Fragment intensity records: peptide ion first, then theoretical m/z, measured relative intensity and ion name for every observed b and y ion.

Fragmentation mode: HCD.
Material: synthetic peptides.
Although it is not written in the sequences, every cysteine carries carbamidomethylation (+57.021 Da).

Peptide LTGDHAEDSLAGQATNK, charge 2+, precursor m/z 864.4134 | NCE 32
(261.156,78%) y2|(362.203,56%) y3|(433.241,100%) y4|(524.246,53%) b5|(671.323,57%) y13++|(724.326,60%) b7|
(807.871,55%) y16++|(926.385,47%) b9|(1110.506,58%) b11|(1133.543,65%) y11|(1204.580,70%) y12

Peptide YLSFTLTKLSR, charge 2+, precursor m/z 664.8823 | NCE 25
(175.119,5%) y1|(262.151,6%) y2|(277.155,38%) b2|(359.235,1%) y6++|(364.187,15%) b3|(375.235,10%) y3|
(409.758,4%) y7++|(483.293,14%) y8++|(503.330,9%) y4|(511.255,1%) b4|(526.809,100%) y9++|(583.351,27%) y10++|
(604.378,23%) y5|(612.303,4%) b5|(717.462,21%) y6|(725.387,2%) b6|(818.509,30%) y7|(826.435,1%) b7|
(954.529,1%) b8|(965.578,15%) y8|(1052.610,62%) y9|(1067.614,2%) b9|(1154.646,2%) b10|(1165.694,2%) y10

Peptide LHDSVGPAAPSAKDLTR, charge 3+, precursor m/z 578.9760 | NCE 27
(175.119,7%) y1|(251.150,46%) b2|(352.208,3%) y6++|(353.680,4%) b7++|(366.177,9%) b3|(389.198,8%) b8++|
(389.251,3%) y3|(395.725,4%) y7++|(424.717,6%) b9++|(444.251,59%) y8++|(453.209,2%) b4|(479.769,9%) y9++|
(504.278,5%) y4|(552.278,10%) b5|(563.814,13%) y11++|(592.325,40%) y12++|(609.299,11%) b6|(632.373,5%) y5|
(641.859,11%) y13++|(673.839,3%) b14++|(685.375,27%) y14++|(703.410,4%) y6|(742.889,100%) y15++|(777.389,13%) b8|
(790.442,5%) y7|(848.426,22%) b9|(887.495,41%) y8|(958.532,4%) y9|(1126.621,2%) y11|(1183.643,2%) y12

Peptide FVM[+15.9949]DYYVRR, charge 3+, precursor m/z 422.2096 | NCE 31
(175.119,29%) y1|(247.144,9%) b2|(378.711,73%) y5++|(430.288,3%) y3|(436.225,23%) y6++|(509.742,100%) y7++|
(559.277,52%) y8++

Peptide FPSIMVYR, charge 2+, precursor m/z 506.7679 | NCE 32
(175.119,15%) y1|(245.128,17%) b2|(332.160,9%) b3|(338.182,6%) y2|(433.234,76%) y7++|(437.251,13%) y3|
(568.291,50%) y4|(681.375,28%) y5|(768.407,100%) y6|(865.460,22%) y7

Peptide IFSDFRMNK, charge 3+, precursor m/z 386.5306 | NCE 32
(131.081,4%) y2++|(147.113,60%) y1|(261.156,20%) y2|(261.160,20%) b2|(348.187,56%) y5++|(348.192,56%) b3|
(392.196,8%) y3|(405.700,11%) y6++|(449.216,41%) y7++|(449.218,41%) b7++|(506.239,15%) b8++|(522.750,17%) y8++|
(548.297,16%) y4|(695.366,100%) y5|(810.393,61%) y6|(897.425,76%) y7|(897.429,76%) b7